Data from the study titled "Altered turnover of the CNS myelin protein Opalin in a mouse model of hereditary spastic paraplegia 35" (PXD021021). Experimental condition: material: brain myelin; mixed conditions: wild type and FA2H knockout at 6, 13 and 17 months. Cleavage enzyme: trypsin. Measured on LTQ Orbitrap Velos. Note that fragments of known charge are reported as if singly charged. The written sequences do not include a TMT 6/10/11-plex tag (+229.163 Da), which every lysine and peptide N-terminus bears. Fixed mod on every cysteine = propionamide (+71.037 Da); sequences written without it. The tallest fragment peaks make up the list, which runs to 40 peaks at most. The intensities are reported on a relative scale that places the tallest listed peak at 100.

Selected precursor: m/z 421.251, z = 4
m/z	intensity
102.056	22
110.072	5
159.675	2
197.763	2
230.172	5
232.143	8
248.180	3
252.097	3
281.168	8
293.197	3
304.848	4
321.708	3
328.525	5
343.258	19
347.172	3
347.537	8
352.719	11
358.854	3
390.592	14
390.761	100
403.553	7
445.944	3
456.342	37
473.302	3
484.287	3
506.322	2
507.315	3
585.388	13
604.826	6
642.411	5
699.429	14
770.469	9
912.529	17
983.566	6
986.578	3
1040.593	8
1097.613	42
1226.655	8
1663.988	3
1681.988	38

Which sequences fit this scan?
  IIEGGAAHKDGR | almost certain

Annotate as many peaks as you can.
ion	m/z
y9	1097.613
p	1681.988
b2	456.342
imm(E)	102.056
b1	343.258
y6	912.529
b5	699.429
b3	585.388
y4++	352.719
b6	770.469
y8	1040.593
y10	1226.655
y5+++	281.168
y2	232.143
y8+++	347.537
y7	983.566
y10-H2O++	604.826
whole tag	230.172
imm(H)	110.072
b4	642.411
y7+++	328.525
y6+++	304.848
b10+++	484.287
b9+++	445.944
y3	347.172

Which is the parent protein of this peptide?
Disks large homolog 4 (Dlg4, Q62108), residues 194 to 205 (shared; other genes: 3).

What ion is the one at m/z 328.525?
mz=328.525; ion=y7+++; description=the last 7 residues (AAHKDGR), charge 3+

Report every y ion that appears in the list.
y2, y3, y4, y5, y6, y7, y8, y9 and y10.

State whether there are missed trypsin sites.
The count is 1, after K9.